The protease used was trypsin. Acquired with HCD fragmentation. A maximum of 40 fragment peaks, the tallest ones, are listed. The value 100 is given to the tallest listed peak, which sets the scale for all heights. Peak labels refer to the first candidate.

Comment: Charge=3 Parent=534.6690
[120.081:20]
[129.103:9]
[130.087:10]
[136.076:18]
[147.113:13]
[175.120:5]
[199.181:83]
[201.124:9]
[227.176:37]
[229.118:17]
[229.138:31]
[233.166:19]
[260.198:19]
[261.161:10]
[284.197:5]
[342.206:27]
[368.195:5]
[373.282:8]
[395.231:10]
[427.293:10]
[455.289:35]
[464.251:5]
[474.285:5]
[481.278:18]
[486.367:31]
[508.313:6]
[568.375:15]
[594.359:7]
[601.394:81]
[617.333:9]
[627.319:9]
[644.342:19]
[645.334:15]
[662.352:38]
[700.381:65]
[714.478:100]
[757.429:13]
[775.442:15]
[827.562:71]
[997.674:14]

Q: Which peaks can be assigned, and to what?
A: y1-18 = 129.103 | y1-17 = 130.087 | Imm-Y = 136.076 | y1 = 147.113 | a2 = 199.181 | internal-ID-28 = 201.124 | b2 = 227.176 | internal-ID = 229.118 | y2 = 260.198 | internal-GLL = 284.197 | internal-LID = 342.206 | y3 = 373.282 | internal-LLID = 455.289 | y4 = 486.367 | y5 = 601.394 | b6-18 = 644.342 | b6 = 662.352 | y6 = 714.478 | b7-18 = 757.429 | b7 = 775.442 | y7 = 827.562 | y9 = 997.674

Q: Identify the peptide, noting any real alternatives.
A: LLYSQGLLIDLLIK
ID confidence: very high
Other possibilities: n/a